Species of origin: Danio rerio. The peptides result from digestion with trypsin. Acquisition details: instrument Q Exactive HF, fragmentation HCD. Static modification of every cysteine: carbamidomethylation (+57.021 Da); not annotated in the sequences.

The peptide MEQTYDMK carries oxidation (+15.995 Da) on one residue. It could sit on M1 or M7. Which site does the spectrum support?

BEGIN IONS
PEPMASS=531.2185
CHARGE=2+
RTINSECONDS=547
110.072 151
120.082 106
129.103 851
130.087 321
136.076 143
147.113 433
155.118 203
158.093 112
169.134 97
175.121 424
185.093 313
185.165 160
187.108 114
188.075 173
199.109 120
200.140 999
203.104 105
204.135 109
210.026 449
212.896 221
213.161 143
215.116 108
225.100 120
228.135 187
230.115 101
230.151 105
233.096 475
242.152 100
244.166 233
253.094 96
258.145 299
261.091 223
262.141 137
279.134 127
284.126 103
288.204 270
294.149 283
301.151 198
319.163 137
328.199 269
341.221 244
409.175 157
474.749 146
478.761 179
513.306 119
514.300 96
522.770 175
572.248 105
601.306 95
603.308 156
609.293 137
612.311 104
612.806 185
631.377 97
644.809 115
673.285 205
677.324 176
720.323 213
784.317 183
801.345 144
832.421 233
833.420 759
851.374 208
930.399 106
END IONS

The observation of b_2 at 261.091, y_2 at 294.149 and y_5 at 673.285 is consistent with M7 and inconsistent with M1. The modification resides on M7; written in full, MEQTYDM[+15.9949]K.

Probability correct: 0.99
Labelled peaks: 129.103 y_1-H2O | 233.096 a_2 | 147.113 y_1 | 130.087 y_1-NH3 | 294.149 y_2 | 261.091 b_2 | 673.285 y_5 | 784.317 y_6-NH3 | 409.175 y_3 | 801.345 y_6 | 136.076 imm. Y | 609.293 y_5-CH4SO | 930.399 y_7 | 230.151 y_2-CH4SO